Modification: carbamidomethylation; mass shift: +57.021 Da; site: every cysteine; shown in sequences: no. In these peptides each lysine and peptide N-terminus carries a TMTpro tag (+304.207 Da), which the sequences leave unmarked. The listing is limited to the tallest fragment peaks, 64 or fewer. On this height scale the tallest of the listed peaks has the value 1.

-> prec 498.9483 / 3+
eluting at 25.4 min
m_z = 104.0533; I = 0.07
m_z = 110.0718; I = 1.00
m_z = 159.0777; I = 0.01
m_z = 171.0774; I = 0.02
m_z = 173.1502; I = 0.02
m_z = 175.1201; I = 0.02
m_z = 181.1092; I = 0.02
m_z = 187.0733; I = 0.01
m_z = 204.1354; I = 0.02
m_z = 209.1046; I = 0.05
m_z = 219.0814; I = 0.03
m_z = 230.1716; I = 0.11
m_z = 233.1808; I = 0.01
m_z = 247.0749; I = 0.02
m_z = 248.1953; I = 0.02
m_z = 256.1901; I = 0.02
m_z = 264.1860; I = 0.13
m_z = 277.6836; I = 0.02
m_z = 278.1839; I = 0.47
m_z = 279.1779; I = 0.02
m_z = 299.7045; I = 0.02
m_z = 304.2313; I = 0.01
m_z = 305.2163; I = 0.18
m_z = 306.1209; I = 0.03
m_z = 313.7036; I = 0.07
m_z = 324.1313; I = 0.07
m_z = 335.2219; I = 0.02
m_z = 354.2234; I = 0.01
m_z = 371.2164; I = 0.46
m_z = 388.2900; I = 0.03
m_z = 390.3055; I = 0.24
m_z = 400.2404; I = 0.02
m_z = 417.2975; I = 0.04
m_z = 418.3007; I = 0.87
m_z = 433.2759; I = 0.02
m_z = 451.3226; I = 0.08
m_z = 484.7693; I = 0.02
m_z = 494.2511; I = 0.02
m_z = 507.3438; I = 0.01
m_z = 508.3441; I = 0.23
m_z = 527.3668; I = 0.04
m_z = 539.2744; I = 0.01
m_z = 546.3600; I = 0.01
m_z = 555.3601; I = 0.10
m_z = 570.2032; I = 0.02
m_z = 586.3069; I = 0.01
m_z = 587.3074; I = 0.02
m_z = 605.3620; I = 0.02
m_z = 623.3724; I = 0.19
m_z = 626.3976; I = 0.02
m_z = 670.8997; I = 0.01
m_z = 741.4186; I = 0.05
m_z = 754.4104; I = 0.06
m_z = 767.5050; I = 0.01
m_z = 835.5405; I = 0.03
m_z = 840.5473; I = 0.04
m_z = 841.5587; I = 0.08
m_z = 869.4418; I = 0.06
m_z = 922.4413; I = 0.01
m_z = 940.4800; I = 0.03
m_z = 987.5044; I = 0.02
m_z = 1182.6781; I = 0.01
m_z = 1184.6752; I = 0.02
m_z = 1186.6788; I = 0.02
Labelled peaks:
451.3226 y1
508.3441 y2
623.3724 y3
754.4104 y4
869.4418 y5
940.4800 y6
539.2744 y7^2
418.3007 b1
555.3601 b2
278.1839 b2^2
626.3976 b3
313.7036 b3^2
741.4186 b4
371.2164 b4^2
494.2511 b6^2
605.3620 y3-H2O
390.3055 a1
527.3668 a2
159.0777 int AD-CO
181.1092 int HA-CO
187.0733 int AD
209.1046 int HA
219.0814 int DM-CO
247.0749 int DM
324.1313 int HAD
104.0533 imm. M
110.0718 imm. H
305.2163 tag ion
Suggested sequence: IHADMDGK
Chance of being right: 0.99
Modifications: only the fixed ones
Intensity explained: 82%
Bonds covered: 7 of 7
Protein's organism: Mus musculus
Measured neutral mass: 1493.823 Da

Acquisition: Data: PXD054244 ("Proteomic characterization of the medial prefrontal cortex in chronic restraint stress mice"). The sample under study is from Mus musculus. The sample: material: medial prefrontal cortex. Proteins were subjected to digestion with trypsin. Data acquired on Orbitrap Fusion Lumos.